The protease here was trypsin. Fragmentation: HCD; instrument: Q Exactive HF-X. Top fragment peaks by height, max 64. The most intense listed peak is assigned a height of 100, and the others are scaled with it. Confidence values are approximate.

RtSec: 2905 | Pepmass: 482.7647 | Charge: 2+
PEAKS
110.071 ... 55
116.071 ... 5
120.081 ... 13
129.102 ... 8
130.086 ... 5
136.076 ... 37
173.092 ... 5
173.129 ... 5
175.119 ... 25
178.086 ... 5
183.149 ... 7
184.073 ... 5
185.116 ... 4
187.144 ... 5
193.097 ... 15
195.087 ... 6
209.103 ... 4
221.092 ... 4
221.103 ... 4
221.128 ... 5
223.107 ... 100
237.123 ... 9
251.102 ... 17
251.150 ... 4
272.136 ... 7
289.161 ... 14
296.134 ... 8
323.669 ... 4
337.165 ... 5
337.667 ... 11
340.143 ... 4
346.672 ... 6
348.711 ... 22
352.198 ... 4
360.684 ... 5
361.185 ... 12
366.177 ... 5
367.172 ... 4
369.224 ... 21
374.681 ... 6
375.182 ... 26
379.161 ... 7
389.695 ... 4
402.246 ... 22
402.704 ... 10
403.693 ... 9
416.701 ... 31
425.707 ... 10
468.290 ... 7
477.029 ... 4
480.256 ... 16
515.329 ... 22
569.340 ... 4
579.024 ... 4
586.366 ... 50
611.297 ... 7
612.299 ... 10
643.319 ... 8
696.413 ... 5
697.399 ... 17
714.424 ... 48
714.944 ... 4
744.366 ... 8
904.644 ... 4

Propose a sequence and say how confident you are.
SYQALLNR (prob. 99%)

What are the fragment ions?
136.076 is Imm-Y, 175.119 is y1, 223.107 is a2, 251.102 is b2, 272.136 is y2-NH3, 289.161 is y2, 379.161 is b3, 402.246 is y3, 515.329 is y4, 569.340 is y5-NH3, 586.366 is y5, 697.399 is y6-NH3, 714.424 is y6

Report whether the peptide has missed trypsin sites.
The peptide contains none.

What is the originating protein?
Nucleoporin protein Ndc1-Nup (A0A0F7SHZ0), residues 379 to 386.

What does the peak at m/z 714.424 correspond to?
The ion y6 gives the peak at m/z 714.424; it corresponds to the last 6 residues (QALLNR), charge 1+.